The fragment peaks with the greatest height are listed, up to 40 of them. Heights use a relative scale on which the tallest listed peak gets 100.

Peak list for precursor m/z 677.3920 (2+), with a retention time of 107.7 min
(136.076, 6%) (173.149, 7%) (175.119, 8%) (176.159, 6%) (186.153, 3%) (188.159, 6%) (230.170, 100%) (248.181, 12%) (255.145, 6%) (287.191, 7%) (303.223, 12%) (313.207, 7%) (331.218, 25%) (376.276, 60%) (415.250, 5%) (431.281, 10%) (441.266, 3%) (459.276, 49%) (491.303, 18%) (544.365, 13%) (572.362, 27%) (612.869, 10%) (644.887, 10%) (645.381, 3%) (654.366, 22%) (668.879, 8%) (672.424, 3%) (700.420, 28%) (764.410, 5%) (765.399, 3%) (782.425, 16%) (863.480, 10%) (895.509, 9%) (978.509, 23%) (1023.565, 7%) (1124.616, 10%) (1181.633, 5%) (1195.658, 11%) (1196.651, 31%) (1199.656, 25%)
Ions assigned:
* 376.276 = y1 +K[+229.1629]
* 491.303 = y2 +D
* 654.366 = y3 +Y
* 782.425 = y4 +Q
* 895.509 = y5 +I
* 1023.565 = y6 +Q
* 331.218 = b1 +[+229.1629]-T
* 459.276 = b2 +Q
* 572.362 = b3 +I
* 700.420 = b4 +Q
* 863.480 = b5 +Y
* 978.509 = b6 +D
* 764.410 = y4-H2O
* 765.399 = y4-NH3
* 441.266 = b2-H2O
* 303.223 = a1
* 431.281 = a2
* 544.365 = a3
* 672.424 = a4
* 668.879 = precursor-NH3++
* 136.076 = immonium Y
* 230.170 = cleaved tag
Proposed sequence: [+229.1629]-TQIQYDK[+229.1629]
Confidence: near certain
Competing matches: none
Calculated mass: 1352.7706 Da | Precursor mass error: -0.8 ppm | Intensity explained: 73% | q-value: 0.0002 | Protein: Tripartite motif-containing protein 5 (TRIM5, Q9C035) | Residues: 172-178 | Protein's organism: Homo sapiens | Precursor neutral mass: 1352.769 Da | Residues the ladder does not order: none

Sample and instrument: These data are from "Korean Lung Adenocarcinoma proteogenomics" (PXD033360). This one is from Homo sapiens. The peptides come from proteins digested with trypsin. Acquisition: HCD on Q Exactive.